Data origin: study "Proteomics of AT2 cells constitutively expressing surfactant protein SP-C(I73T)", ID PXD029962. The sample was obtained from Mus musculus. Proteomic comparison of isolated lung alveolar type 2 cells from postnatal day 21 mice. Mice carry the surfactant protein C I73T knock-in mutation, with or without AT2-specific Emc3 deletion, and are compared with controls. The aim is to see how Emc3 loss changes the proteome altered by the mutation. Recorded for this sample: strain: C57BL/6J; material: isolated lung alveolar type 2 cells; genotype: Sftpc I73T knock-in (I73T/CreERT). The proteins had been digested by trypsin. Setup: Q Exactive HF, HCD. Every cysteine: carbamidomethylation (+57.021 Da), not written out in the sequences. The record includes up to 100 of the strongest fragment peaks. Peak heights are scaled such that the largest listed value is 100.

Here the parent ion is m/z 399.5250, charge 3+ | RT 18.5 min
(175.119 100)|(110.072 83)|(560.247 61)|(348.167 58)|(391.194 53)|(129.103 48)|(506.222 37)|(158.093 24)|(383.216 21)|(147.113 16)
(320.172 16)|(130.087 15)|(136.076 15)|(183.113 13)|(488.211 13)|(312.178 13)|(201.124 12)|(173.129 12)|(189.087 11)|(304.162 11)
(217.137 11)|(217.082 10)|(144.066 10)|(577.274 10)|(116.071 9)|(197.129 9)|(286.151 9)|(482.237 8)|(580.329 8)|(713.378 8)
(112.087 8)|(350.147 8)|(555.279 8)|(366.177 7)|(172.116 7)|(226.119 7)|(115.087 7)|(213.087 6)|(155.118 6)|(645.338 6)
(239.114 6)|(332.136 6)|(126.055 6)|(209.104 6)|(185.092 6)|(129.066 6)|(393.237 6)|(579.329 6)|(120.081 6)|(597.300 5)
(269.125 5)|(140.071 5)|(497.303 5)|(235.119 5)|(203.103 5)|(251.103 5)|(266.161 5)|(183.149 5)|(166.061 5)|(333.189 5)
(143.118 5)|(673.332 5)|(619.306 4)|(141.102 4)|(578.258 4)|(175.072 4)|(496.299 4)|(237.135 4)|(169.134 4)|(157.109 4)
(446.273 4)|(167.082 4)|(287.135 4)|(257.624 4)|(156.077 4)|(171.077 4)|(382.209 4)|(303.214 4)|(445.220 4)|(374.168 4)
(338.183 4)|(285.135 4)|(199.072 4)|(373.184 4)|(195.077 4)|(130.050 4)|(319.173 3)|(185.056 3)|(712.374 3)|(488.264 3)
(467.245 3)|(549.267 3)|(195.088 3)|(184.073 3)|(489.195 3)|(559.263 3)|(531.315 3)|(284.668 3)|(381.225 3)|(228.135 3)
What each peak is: 110.072 immonium H, 112.087 immonium R-NH3, 157.109 y1-H2O, 158.093 y1-NH3, 175.119 y1, 185.092 internal-PD-CO, 201.124 a2, 213.087 internal-PD, 235.119 internal-HP, 237.135 internal-VH, 286.151 y2-H2O, 287.135 y2-NH3, 304.162 y2, 338.183 a3, 348.167 b3-H2O, 350.147 internal-HPD, 366.177 b3, 373.184 y3-H2O, 374.168 y3-NH3, 391.194 y3, 445.220 b4-H2O, 488.211 y4-H2O, 489.195 y4-NH3, 506.222 y4, 560.247 b5-H2O, 578.258 b5, 619.306 y5, 673.332 b6-H2O
Best candidate: EVHPDIDSER, probability 99%
Modified residues: none
Molecular formula: C49H77N15O20
Calculated monoisotopic mass: 1195.5469 Da
Mass error: +5.2 ppm
Matched intensity: 52%
Cleavages seen: 6 of 9
Species: Mus musculus
Observed mass: 1195.553 Da
Order taken from the database: E1-H3, P4-D5
Likely also present: DTHKSEIAHR/3 at m/z 398.54, with 217.082 b2, 312.178 y2, 383.216 y3, 482.237 b4, 496.299 y4, 712.374 y6